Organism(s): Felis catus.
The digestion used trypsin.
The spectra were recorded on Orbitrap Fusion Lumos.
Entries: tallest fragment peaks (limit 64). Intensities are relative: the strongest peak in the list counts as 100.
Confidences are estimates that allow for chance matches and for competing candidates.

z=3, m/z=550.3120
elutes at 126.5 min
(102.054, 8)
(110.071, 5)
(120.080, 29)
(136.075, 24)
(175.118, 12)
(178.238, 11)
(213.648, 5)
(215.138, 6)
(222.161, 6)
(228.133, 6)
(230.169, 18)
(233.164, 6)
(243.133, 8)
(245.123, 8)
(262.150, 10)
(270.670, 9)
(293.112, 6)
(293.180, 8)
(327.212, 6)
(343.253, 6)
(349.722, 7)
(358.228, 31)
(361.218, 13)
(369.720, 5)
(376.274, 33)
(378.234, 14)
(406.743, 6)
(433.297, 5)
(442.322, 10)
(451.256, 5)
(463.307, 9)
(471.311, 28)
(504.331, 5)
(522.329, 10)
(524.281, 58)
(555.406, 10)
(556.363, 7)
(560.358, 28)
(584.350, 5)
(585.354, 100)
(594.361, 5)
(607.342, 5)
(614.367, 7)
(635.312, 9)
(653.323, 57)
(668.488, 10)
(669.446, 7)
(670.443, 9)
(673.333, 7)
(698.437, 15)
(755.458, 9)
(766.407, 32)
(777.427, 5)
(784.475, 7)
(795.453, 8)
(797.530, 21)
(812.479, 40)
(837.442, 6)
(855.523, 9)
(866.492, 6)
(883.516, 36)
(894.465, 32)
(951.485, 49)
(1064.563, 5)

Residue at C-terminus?
Arginine, symbol R.

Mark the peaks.
102.054: imm(E); 136.075: imm(Y); 175.118: y1; 215.138: int(LE-CO); 228.133: int(IN); 230.169: cleaved tag; 243.133: int(LE); 245.123: y2-NH3; 262.150: y2; 293.112: int(EY); 358.228: b1; 361.218: y3; 471.311: b2; 524.281: y4; 585.354: b3; 635.312: y5-H2O; 653.323: y5; 670.443: a4; 698.437: b4; 755.458: b5; 766.407: y6; 795.453: b6-NH3; 812.479: b6; 837.442: y7; 855.523: a7; 866.492: b7-NH3; 883.516: b7; 894.465: y8; 951.485: y9; 1064.563: y10

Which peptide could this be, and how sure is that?
[+229.1629]-QINIGGALEYVSR [very strong]
Looks chimeric with: [+229.1629]-IVILEYQPSK[+229.1629] [z=3] - 376.274: y1; 442.322: b2; 463.307: y2; 555.406: b3; 560.358: y3; 668.488: b4; 797.530: b5